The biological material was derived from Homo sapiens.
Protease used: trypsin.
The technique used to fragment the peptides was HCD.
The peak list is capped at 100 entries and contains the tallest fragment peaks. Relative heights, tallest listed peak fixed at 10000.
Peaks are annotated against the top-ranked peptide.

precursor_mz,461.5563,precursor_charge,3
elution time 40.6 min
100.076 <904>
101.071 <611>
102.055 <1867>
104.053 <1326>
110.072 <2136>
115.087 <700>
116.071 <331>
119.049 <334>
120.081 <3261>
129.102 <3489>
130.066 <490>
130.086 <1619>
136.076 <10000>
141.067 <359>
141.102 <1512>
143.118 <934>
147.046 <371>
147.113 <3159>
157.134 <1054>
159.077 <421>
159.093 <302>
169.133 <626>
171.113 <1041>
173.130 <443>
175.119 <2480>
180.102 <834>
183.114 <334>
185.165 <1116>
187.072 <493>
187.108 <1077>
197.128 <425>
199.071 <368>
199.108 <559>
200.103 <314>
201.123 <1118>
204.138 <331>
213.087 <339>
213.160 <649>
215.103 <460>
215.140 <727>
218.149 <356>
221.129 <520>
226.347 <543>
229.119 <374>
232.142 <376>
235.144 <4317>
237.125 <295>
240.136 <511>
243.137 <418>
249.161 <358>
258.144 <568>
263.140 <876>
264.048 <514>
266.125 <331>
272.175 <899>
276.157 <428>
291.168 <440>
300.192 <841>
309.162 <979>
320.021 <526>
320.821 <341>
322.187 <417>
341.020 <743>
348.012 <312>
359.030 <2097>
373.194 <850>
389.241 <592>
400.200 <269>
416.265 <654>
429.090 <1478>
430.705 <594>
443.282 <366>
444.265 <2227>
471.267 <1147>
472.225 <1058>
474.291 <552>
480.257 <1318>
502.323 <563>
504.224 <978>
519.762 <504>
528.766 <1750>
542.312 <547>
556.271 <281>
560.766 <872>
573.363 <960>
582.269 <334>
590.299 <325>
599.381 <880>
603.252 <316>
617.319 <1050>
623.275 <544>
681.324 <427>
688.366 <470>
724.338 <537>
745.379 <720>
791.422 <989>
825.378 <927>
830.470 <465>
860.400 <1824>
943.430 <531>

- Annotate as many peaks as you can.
  175.119 is y1 +R | 322.187 is y2 +F | 480.257 is y4 +GT | 617.319 is y5 +H | 309.162 is y5^2+ | 688.366 is y6 +A | 745.379 is y7 +G | 373.194 is y7^2+ | 860.400 is y8 +D | 430.705 is y8^2+ | 504.224 is y9^2+ +M(ox) | 560.766 is y10^2+ +L | 263.140 is b2 +YV | 472.225 is y9-CH4SO^2+ | 528.766 is y10-CH4SO^2+ | 235.144 is a2 | 266.125 is internal-GAH | 104.053 is Imm-M | 110.072 is Imm-H | 120.081 is Imm-F | 136.076 is Imm-Y

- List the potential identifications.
  YVLM(ox)DGAHGTFR (prob. 0.99)